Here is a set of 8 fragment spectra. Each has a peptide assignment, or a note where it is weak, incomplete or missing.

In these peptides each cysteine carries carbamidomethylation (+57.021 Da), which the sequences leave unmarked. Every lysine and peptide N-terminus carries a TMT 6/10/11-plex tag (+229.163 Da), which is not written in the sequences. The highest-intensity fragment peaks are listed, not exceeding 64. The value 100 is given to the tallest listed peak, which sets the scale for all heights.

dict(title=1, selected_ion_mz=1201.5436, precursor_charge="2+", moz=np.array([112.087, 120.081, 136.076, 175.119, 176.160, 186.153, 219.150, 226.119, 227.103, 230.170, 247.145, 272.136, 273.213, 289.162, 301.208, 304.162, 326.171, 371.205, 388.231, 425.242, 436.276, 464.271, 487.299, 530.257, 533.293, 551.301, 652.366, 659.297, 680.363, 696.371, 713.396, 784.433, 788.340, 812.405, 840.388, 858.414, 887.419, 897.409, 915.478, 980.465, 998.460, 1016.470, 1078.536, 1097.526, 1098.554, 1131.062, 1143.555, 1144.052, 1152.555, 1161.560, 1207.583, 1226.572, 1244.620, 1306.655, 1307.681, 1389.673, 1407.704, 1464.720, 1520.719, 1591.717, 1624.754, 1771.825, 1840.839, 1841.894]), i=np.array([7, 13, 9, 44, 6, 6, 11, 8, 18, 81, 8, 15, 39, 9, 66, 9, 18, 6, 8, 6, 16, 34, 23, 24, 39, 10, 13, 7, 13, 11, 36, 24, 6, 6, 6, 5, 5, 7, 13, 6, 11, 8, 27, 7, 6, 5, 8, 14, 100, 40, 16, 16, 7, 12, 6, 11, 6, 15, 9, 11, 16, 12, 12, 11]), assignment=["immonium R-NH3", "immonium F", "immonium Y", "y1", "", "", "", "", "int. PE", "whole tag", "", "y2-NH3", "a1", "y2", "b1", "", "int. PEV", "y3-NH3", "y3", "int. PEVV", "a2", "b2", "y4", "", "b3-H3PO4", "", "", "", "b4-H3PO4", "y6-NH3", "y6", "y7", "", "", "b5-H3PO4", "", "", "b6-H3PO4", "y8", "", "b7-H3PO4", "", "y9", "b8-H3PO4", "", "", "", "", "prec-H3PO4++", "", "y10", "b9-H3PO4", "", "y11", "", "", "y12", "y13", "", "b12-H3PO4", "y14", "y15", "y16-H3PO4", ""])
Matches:
  AYS[+79.9663]FCGTVEYMAPEVVNR (0.99)
Molecular formula: C100[13C]4H158N24[15N]O34PS2 | Bond coverage: 16 of 17

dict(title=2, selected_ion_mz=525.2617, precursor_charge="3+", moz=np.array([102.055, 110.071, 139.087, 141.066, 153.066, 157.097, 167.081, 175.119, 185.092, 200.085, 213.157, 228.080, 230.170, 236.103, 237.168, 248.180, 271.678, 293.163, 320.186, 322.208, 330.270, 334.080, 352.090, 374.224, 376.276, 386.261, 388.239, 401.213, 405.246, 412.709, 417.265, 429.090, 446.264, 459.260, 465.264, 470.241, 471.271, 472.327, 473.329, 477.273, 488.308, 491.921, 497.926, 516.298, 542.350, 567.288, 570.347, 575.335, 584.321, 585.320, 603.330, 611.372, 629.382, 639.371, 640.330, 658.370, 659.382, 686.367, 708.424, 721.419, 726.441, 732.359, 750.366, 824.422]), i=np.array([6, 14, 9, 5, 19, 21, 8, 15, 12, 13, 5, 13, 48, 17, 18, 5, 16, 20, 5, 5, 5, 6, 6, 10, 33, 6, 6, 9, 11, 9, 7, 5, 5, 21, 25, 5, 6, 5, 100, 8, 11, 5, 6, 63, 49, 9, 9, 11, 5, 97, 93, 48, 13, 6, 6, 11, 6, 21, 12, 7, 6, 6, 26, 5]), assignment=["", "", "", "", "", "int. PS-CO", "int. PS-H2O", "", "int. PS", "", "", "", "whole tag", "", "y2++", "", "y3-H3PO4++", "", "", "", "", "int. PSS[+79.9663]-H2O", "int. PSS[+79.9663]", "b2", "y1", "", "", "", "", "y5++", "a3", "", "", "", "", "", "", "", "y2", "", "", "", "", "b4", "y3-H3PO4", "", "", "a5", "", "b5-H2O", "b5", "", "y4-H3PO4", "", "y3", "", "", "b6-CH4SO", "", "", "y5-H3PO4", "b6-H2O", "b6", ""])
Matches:
  SGAASM[+15.9949]PSS[+79.9663]PK (0.99)
Molecular formula: C57[13C]8H111N14[15N]2O24PS | Bond coverage: 7 of 10

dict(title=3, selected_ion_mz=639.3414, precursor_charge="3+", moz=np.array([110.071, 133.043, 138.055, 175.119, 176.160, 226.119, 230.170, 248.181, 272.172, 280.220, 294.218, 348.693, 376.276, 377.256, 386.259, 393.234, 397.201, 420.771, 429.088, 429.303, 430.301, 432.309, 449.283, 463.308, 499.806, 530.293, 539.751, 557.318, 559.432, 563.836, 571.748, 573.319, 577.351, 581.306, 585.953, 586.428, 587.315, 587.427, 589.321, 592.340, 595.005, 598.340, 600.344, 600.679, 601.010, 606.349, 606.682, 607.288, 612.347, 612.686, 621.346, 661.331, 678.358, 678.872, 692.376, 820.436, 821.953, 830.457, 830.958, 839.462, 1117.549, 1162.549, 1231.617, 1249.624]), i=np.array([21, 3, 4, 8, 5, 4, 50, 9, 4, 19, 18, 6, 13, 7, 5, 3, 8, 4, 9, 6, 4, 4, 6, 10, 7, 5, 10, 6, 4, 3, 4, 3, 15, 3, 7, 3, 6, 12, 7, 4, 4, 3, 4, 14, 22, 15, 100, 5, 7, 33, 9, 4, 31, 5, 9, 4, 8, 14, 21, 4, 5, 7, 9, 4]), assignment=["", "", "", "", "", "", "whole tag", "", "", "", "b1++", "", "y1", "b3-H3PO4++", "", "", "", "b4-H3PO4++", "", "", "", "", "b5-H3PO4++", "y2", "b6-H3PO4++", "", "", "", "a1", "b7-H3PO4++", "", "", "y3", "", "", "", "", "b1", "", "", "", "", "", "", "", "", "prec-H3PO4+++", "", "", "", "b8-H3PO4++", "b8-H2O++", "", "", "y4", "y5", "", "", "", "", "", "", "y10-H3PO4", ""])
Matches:
  KPS[+79.9663]SGTQDNSK (0.50)
  KPSS[+79.9663]GTQDNSK (0.45)
The peaks do not settle the modification site.

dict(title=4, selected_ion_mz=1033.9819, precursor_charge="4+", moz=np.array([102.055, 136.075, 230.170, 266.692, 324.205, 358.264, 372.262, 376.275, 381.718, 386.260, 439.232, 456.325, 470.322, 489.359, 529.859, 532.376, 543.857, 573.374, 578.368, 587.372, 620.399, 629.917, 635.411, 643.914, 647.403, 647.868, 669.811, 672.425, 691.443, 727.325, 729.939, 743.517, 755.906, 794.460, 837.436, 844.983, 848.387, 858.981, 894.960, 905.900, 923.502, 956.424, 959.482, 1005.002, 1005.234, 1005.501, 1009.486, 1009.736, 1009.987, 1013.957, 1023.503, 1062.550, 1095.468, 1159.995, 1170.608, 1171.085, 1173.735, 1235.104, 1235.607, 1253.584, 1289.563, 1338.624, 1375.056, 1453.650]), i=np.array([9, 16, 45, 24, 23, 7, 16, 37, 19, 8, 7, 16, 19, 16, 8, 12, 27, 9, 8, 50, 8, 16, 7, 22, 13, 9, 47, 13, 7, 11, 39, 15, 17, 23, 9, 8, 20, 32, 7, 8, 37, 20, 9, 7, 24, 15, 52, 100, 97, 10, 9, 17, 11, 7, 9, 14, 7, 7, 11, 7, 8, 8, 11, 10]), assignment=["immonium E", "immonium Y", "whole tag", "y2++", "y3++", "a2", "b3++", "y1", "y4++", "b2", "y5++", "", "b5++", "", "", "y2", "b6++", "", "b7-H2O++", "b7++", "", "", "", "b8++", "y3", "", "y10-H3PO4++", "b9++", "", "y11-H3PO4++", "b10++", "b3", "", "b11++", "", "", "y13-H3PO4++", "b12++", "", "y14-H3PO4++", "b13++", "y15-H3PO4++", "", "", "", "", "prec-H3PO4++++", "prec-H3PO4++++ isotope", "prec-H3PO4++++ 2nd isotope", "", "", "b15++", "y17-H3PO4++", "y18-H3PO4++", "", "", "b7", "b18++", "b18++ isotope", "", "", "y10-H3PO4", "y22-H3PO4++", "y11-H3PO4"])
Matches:
  GVKPVFSIGDEEEYDTDEIDSS[+79.9663]SMSDDDRK (0.30)
  GVKPVFSIGDEEEYDTDEIDS[+79.9663]SSMSDDDRK (0.25)
  GVKPVFSIGDEEEYDTDEIDSSS[+79.9663]MSDDDRK (0.20)
  GVKPVFSIGDEEEYDTDEIDSSSMS[+79.9663]DDDRK (0.20)
The peaks do not settle the modification site.

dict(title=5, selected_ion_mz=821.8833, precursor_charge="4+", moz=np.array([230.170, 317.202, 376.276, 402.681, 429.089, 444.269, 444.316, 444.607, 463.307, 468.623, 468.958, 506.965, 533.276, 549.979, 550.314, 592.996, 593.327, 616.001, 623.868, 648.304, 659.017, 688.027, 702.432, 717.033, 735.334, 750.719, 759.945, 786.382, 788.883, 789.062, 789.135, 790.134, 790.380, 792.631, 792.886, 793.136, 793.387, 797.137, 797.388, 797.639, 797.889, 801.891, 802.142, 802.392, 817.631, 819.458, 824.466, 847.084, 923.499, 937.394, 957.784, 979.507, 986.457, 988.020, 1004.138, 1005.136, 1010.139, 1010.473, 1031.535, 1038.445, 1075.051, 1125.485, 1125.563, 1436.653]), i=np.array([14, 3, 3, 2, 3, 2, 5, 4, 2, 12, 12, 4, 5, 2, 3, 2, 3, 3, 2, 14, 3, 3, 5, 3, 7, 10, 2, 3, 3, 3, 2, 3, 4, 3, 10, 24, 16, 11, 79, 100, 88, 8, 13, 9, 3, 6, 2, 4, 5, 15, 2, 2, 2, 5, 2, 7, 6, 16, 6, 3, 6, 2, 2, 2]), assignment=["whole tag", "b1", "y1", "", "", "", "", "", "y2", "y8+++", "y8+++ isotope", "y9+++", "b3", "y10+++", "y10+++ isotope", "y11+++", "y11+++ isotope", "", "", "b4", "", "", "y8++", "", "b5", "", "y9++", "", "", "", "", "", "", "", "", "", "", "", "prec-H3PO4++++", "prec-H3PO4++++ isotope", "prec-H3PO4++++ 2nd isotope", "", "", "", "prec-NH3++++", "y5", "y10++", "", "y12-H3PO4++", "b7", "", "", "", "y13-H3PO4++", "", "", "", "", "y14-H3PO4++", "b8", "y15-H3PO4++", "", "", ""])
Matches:
  SSEDSSDTSSES[+79.9663]EEDAKRPQMSK (0.95)
Molecular formula: C120[13C]12H218N32[15N]3O57PS | Bond coverage: 13 of 22

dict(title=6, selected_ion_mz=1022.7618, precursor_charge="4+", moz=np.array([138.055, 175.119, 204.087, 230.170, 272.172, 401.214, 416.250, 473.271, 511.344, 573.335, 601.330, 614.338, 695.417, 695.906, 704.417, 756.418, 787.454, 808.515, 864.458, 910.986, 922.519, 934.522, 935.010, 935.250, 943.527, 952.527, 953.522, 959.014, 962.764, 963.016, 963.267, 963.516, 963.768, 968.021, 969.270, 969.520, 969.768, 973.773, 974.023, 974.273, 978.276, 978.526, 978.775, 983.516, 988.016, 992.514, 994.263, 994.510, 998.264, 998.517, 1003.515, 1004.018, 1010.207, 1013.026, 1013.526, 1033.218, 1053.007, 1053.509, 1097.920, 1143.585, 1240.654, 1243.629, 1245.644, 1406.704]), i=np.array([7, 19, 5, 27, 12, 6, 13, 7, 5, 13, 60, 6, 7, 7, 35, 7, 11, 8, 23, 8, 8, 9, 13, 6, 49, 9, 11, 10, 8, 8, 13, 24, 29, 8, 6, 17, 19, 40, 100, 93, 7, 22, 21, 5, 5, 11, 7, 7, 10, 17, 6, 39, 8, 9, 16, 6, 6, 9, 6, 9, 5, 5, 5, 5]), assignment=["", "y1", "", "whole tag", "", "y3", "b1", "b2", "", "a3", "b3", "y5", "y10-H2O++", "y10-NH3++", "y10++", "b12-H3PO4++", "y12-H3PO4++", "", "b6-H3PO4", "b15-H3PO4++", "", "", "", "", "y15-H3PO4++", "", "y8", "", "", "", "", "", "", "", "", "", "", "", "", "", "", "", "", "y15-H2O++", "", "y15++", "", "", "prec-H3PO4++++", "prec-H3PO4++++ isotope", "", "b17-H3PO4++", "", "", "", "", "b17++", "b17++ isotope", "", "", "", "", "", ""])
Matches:
  WGQPPS[+79.9663]PTPVPRPPDADPNTPS[+79.9663]PKPLEGRPER (0.75)
  WGQPPSPT[+79.9663]PVPRPPDADPNTPS[+79.9663]PKPLEGRPER (0.10)
The peaks do not settle the modification site.
Species: Rattus norvegicus

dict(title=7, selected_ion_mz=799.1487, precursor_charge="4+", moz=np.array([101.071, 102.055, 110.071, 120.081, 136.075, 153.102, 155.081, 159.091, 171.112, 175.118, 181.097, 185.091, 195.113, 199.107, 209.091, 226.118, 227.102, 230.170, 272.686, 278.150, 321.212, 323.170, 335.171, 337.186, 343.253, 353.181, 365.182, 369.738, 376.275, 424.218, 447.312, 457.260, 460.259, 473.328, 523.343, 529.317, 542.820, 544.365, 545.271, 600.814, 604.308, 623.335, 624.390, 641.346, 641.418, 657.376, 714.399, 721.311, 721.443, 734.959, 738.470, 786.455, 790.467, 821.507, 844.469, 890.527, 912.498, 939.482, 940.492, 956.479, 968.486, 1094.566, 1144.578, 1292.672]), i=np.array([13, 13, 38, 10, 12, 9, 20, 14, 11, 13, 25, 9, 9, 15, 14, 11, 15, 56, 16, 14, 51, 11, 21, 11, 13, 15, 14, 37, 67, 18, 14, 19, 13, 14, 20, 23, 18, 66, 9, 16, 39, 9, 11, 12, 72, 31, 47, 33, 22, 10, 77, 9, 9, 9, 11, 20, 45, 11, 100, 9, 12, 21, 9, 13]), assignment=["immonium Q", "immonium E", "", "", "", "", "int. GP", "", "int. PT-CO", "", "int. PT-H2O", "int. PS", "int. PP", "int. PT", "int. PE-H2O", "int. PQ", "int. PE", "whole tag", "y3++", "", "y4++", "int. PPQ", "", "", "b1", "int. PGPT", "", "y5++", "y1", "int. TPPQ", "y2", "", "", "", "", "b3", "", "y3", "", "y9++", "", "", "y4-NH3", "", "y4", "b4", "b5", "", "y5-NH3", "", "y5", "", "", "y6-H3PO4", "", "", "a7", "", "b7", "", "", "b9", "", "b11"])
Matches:
  LGEQGPEPGPTPPQTPT[+79.9663]PPST[+79.9663]PPPAK (0.40)
  LGEQGPEPGPTPPQT[+79.9663]PTPPST[+79.9663]PPPAK (0.30)
  LGEQGPEPGPTPPQTPT[+79.9663]PPS[+79.9663]TPPPAK (0.05)
  LGEQGPEPGPTPPQT[+79.9663]PTPPS[+79.9663]TPPPAK (0.05)
The peaks do not settle the modification site.
Species: Rattus norvegicus

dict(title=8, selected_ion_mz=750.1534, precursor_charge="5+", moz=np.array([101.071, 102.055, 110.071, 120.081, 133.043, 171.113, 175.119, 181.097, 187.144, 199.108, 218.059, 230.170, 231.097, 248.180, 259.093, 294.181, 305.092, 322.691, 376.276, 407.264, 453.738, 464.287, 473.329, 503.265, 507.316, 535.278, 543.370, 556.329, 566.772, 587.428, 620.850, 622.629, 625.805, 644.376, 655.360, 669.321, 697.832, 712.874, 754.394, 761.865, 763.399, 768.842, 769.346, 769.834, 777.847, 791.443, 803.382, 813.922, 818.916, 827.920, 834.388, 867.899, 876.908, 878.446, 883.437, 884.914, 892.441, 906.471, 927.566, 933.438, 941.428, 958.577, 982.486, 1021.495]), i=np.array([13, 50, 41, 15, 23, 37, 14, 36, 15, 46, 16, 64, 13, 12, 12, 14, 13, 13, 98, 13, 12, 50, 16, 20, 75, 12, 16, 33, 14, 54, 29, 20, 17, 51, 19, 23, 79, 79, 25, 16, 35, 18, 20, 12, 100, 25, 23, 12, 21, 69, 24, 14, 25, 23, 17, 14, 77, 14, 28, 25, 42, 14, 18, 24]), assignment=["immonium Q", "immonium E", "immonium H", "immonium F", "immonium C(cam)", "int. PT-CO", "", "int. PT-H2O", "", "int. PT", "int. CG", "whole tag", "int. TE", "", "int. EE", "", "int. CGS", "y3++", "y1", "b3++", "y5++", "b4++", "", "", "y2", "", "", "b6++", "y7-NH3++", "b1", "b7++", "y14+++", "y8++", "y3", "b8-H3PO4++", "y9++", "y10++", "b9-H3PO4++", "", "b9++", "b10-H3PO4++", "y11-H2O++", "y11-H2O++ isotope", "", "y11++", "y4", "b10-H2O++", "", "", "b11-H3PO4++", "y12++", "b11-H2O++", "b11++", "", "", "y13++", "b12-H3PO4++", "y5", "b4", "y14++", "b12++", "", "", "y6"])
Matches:
  KPENPSES[+79.9663]DTEEPTICGSTQDDFHMK (0.95)
Molecular formula: C146[13C]12H248N36[15N]3O59PS2 | Bond coverage: 20 of 25 | Species: Rattus norvegicus

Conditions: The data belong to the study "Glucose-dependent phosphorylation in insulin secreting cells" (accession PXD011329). Sample species: Rattus norvegicus. Proteins were subjected to digestion with trypsin. Instrument = LTQ Orbitrap Elite.